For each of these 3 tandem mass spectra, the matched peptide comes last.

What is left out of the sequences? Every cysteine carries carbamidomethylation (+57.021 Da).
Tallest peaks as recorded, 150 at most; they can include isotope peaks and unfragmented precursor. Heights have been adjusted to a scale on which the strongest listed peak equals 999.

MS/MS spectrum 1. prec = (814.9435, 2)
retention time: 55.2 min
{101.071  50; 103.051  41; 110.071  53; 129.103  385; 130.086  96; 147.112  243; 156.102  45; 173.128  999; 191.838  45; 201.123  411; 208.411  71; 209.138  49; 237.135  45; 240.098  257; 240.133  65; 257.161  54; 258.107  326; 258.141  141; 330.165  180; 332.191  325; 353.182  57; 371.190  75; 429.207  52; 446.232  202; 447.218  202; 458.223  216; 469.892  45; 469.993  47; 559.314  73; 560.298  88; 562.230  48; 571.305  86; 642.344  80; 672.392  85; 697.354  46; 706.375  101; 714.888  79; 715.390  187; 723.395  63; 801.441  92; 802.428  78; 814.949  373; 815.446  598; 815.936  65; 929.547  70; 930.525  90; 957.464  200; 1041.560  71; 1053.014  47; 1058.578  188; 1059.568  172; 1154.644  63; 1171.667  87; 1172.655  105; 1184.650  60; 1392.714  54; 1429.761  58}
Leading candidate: SIEQLEKELLNGQK [0.99]
Modifications: none
Share of listed intensity explained: 62%
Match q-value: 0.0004
Protein: Glycerol-3-phosphate dehydrogenase [NAD(+)], cytoplasmic (GPD1, P21695)
Neutral mass: 1627.872 Da
Peak assignments: immonium Q (101.071), y1-H2O (129.103), y1-NH3 (130.086), y1 (147.112), a2 (173.128), b2 (201.123), int. EQ-H2O (240.098), y2-H2O (257.161), int. EQ (258.107), y2-NH3 (258.141), b3 (330.165), y3 (332.191), int. IEQ-H2O (353.182), int. IEQ (371.190), y4-NH3 (429.207), y4 (446.232), b4 (458.223), y5 (559.314), b5 (571.305), y6 (672.392), y12-NH3^2 (706.375), y12^2 (714.888), y7 (801.441), y8 (929.547), y9-NH3 (1041.560), y9 (1058.578), y10-NH3 (1154.644), y10 (1171.667)

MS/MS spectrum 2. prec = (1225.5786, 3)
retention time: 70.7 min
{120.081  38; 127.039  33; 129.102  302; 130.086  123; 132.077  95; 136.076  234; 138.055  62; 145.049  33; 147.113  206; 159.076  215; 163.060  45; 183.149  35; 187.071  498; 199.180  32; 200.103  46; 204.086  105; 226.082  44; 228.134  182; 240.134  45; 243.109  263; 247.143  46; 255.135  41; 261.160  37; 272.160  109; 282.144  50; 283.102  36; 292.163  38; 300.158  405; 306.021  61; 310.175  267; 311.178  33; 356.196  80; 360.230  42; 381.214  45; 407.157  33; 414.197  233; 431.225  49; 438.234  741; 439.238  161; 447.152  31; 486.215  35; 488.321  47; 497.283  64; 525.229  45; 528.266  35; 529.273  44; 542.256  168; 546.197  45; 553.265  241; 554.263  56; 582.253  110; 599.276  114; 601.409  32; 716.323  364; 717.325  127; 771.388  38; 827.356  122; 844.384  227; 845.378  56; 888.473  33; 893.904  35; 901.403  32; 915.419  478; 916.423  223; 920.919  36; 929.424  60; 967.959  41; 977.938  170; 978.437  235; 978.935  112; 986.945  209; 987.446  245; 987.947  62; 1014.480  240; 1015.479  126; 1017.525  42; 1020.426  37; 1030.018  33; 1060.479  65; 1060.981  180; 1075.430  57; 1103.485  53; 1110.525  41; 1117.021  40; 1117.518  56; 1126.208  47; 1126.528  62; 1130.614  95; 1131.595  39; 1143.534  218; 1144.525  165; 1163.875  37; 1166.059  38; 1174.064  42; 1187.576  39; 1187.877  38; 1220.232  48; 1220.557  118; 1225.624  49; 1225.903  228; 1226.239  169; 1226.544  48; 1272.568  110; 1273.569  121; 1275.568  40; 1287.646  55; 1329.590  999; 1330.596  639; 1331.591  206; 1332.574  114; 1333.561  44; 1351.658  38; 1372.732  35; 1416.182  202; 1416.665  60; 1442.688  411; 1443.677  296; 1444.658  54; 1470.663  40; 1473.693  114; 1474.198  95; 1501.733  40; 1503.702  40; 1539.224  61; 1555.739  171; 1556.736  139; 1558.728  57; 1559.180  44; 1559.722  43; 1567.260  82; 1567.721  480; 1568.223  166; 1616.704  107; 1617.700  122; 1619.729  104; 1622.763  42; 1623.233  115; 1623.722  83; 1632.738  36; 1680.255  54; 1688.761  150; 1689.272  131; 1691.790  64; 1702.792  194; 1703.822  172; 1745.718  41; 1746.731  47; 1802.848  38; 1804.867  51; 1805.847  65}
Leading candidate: DAINQGMDEELERDEKVFLLGEEVAQYDGAYK [0.99]
Modifications: none
Share of listed intensity explained: 66%
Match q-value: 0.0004
Protein: Pyruvate dehydrogenase E1 component subunit beta, mitochondrial (PDHB, P11177)
Neutral mass: 3673.714 Da
Peak assignments: immonium F (120.081), y1-H2O (129.102), y1-NH3 (130.086), immonium Y (136.076), y1 (147.113), a2 (159.076), b2 (187.071), int. AQ (200.103), int. IN (228.134), int. NQ (243.109), int. VF (247.143), int. FL (261.160), a3 (272.160), b3-H2O (282.144), y2-H2O (292.163), b3 (300.158), y2 (310.175), y2+i (311.178), int. VFL (360.230), y3 (381.214), int. QYD (407.157), b4 (414.197), y4 (438.234), y4+i (439.238), int. KVFL (488.321), b5-NH3 (525.229), int. RDEK (529.273), b5 (542.256), y5 (553.265), b6-NH3 (582.253), b6 (599.276), y6 (716.323), y6+i (717.325), y7-NH3 (827.356), y7 (844.384), y8 (915.419), y8+i (916.423), b17-H2O^2 (977.938), b17-NH3^2 (978.437), b17-NH3^2+i (978.935), b17^2 (986.945), b17^2+i (987.446), b17^2+2i (987.947), y9 (1014.480), y9+i (1015.479), y18^2 (1030.018), b18^2 (1060.479), b19^2 (1117.021), b19^2+i (1117.518), y10 (1143.534), y11 (1272.568), y11+i (1273.569), y12 (1329.590), y12+i (1330.596), y12+2i (1331.591), b25^2 (1416.182), y13 (1442.688), y14 (1555.739), y14+i (1556.736), y27-NH3^2 (1558.728), y27^2 (1567.260), b14 (1616.704), b14+i (1617.700), y28-NH3^2 (1622.763), b15 (1745.718), b15+i (1746.731)

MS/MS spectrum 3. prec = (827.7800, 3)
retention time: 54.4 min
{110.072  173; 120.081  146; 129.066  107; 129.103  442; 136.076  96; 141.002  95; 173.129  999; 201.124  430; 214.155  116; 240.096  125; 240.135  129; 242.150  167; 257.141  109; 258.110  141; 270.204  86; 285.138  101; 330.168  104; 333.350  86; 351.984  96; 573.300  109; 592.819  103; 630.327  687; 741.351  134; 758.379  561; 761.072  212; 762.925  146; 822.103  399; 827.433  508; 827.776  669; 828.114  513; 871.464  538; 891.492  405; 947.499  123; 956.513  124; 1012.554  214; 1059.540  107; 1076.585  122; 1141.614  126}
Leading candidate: SIEQLEKELLNGQKLQGPETAR [0.90]
Modifications: none
Share of listed intensity explained: 75%
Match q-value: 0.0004
Protein: Glycerol-3-phosphate dehydrogenase [NAD(+)], cytoplasmic (GPD1, P21695)
Neutral mass: 2480.318 Da
Peak assignments: a2 (173.129), b2 (201.124), int. QL-CO (214.155), int. EQ-H2O (240.096), int. QL (242.150), int. EQ (258.110), b3 (330.168), y5 (573.300), y11^2 (592.819), y6 (630.327), y7-NH3 (741.351), y7 (758.379), y20^3 (761.072), y14^2 (762.925), precursor-NH3^3 (822.103), precursor^3 (827.776), precursor^3+i (828.114), y8 (871.464), y16^2 (891.492), y17-NH3^2 (947.499), y18^2 (1012.554), b19-NH3^2 (1059.540), y19^2 (1076.585)

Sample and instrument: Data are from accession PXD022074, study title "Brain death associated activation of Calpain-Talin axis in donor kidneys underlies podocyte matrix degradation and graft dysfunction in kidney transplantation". Species: Homo sapiens. The sample: run type: fraction series; material: kidney cortex biopsy, pooled; fraction: gel slice 16. Protease used: trypsin. The spectra were recorded on Q Exactive HF.